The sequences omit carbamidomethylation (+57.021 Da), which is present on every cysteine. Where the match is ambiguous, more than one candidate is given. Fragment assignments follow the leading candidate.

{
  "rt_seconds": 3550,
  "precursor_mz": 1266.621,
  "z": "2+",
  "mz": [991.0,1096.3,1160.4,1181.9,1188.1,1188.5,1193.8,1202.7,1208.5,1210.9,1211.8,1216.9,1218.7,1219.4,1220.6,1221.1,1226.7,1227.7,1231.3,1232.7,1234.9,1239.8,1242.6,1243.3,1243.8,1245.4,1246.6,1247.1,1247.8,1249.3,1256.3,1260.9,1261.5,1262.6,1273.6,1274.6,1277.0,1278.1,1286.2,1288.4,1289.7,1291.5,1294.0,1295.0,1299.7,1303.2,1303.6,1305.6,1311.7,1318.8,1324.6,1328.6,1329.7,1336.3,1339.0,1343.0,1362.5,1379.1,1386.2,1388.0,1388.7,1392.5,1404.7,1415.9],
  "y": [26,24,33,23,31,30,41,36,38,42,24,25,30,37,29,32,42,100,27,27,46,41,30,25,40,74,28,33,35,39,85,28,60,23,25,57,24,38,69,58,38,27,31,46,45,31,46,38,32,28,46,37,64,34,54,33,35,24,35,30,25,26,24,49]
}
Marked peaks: [(1232.7, "y10")]
Call: IAELEEENQMLLETIEELEEK
Match confidence: weak
Observed mass: 2531.227 Da

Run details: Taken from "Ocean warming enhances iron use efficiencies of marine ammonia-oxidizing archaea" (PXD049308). The origin of the sample is Nitrosopumilus maritimus SCM1. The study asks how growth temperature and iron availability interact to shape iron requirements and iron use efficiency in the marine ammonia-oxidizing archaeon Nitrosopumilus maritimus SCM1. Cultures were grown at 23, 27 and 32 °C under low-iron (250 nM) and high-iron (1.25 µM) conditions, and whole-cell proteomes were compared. Protease used: trypsin. Analysis was carried out on Orbitrap Fusion. Fragments were measured at unit resolution, so match them within 0.5 m/z.